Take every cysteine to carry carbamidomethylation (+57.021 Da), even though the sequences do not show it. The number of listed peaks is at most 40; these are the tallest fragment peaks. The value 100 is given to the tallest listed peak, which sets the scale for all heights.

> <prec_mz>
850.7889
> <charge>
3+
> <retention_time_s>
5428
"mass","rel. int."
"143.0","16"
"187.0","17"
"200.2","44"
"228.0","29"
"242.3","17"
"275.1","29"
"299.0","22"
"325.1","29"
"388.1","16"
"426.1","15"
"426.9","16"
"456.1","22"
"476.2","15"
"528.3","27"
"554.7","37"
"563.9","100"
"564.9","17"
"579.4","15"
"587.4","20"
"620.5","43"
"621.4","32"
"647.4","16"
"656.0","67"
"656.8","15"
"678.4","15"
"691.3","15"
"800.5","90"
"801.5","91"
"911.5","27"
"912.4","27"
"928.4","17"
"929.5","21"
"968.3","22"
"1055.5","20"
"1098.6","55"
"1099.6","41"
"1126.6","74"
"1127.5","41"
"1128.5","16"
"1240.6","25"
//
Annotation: 476.2 = y4; 800.5 = y7; 928.4 = y8; 1098.6 = y10; 1240.6 = y12; 187.0 = b2; 1055.5 = b11; 528.3 = b11^2; 1126.6 = b12; 563.9 = b12^2; 620.5 = b13^2; 656.0 = b14^2; 691.3 = b15^2; 587.4 = y5-17; 911.5 = y8-17; 1099.6 = y10 13C; 1127.5 = b12 13C
Sequence: DASGTLRPAADALAAAGLQPVQLSEK (prob. 90%)
Formula: C109H184N32O38
Error: -0.0 ppm
Matched intensity: 55%
Bonds covered: 10 of 25
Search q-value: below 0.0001
From protein: Histidine ammonia-lyase (hutH, A0QRN7)
Organism: Mycolicibacterium smegmatis
Neutral mass: 2549.345 Da

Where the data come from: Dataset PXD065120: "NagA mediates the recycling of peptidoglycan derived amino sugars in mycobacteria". This sample is of Mycolicibacterium smegmatis origin. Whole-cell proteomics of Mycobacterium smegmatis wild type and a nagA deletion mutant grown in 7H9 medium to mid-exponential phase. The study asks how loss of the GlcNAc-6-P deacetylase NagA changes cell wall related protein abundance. The digestion used trypsin. Mass spectrometer used: Orbitrap Fusion. Fragment masses are of low resolution, good to about 0.5 m/z.